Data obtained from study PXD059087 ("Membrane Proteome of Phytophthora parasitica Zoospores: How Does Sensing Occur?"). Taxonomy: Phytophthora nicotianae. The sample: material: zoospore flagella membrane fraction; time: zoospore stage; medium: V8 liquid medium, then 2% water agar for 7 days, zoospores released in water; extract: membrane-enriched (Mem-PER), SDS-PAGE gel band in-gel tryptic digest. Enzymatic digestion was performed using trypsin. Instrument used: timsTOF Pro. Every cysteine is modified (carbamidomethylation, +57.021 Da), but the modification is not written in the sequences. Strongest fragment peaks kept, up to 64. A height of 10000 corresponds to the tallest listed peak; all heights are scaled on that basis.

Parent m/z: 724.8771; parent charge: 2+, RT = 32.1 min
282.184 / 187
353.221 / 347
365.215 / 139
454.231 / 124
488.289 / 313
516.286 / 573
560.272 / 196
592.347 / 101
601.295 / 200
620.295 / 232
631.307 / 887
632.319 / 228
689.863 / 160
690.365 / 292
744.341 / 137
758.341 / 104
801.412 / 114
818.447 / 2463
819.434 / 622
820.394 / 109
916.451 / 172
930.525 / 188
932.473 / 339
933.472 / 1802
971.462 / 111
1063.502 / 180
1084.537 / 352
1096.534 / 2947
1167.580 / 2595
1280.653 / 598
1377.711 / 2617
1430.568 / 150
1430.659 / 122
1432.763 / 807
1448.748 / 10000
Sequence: APIAYDPENIFAK [99%]
Mods: none | Precursor mass error: +3.4 ppm | Share of listed intensity explained: 88% | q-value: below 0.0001 | Observed mass: 1447.740 Da
Fragment annotation:
365.215 y3 +FAK
592.347 y5 +NI
818.447 y7 +PE
933.472 y8 +D
1096.534 y9 +Y
1167.580 y10 +A
1280.653 y11 +I
1377.711 y12 +P
282.184 b3 +API
353.221 b4 +A
516.286 b5 +Y
631.307 b6 +D
971.462 b9 +PEN
1084.537 b10 +I
801.412 y7-NH3
916.451 y8-NH3
632.319 y11-NH3²⁺
488.289 a5
1448.748 prec
454.231 internal-PENI
560.272 internal-PIAYD